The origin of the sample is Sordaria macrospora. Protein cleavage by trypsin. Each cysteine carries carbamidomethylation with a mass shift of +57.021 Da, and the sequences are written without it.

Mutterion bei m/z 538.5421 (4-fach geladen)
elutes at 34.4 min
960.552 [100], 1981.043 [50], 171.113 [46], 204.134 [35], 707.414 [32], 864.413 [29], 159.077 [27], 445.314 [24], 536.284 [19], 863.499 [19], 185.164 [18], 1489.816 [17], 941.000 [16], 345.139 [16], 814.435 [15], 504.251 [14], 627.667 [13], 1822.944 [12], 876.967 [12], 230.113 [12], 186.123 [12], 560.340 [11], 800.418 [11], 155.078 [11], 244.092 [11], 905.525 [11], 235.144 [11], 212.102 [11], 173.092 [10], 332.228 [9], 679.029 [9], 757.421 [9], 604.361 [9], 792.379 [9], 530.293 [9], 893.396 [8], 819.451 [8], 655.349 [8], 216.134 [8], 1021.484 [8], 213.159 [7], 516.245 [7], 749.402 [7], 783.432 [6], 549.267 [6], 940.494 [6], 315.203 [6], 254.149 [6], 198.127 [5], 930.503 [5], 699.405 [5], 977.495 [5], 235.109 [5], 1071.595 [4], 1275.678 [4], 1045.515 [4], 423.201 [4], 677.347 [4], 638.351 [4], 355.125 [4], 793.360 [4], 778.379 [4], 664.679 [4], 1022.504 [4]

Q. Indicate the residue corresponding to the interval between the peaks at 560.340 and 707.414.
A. That is a gap of 147.074, so it matches phenylalanine (F) (residue mass 147.068).

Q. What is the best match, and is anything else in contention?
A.
1) VATGADFSKADKPGVFDLKGK | confident

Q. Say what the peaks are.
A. 204.134: y2, 332.228: y3, 445.314: y4, 560.340: y5, 707.414: y6, 863.499: y8, 960.552: y9, 940.494: y18++, 1981.043: y19, 171.113: b2, 186.123: y2-H2O, 315.203: y3-NH3, 254.149: b3-H2O, 159.077: int. TG, 173.092: int. AT, 212.102: int. ATG-H2O, 216.134: int. SK, 230.113: int. ATG, 235.109: int. FS, 244.092: int. GAD, 345.139: int. TGAD, 516.245: int. PGVFD

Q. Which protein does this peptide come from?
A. ACB domain-containing protein (SMACR_01001, A0A8S8ZKQ8), residues 33 to 53.

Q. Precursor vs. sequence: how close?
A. Calculated m/z 538.5416 implies an error of +1.0 ppm.

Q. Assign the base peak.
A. m/z 960.552 is identified as y9, representing the last 9 residues (PGVFDLKGK), charge 1+.